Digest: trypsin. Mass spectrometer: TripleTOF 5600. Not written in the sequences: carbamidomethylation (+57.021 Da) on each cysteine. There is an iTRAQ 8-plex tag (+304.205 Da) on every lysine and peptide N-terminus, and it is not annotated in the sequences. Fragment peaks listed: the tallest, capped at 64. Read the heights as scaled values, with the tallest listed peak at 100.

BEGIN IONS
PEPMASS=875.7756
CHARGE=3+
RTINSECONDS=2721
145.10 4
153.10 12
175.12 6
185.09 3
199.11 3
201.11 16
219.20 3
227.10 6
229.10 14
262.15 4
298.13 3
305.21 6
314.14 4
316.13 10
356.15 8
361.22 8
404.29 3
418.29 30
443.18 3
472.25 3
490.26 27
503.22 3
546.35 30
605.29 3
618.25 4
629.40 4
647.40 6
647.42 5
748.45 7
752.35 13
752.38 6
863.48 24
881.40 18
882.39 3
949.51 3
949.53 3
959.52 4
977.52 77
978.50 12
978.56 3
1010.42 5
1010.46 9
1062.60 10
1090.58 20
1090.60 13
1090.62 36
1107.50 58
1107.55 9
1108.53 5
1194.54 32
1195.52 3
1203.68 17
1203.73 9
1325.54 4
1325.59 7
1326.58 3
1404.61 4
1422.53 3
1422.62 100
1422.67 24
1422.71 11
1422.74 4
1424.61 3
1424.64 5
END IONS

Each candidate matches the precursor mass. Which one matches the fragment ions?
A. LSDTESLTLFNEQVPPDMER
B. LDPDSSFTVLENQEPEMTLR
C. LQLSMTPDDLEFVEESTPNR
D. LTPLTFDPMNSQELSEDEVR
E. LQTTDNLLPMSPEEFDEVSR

Answer: E

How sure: almost certain, 99%
Assignments: 175.12 (y1) | 262.15 (y2) | 361.22 (y3) | 490.26 (y4) | 605.29 (y5) | 752.35 (y6) | 881.40 (y7) | 1010.46 (y8) | 1107.50 (y9) | 1194.54 (y10) | 1325.59 (y11) | 1422.62 (y12) | 418.29 (b1) | 546.35 (b2) | 647.40 (b3) | 748.45 (b4) | 863.48 (b5) | 977.52 (b6) | 1090.60 (b7) | 1203.68 (b8) | 472.25 (y4-H2O) | 1404.61 (y12-H2O) | 629.40 (b3-H2O) | 959.52 (b6-H2O) | 949.53 (a6) | 185.09 (int(SP)) | 199.11 (int(PE-CO)) | 201.11 (int(PM-CO)) | 227.10 (int(PE)) | 229.10 (int(PM)) | 314.14 (int(SPE)) | 316.13 (int(PMS)) | 356.15 (int(PEE)) | 443.18 (int(SPEE))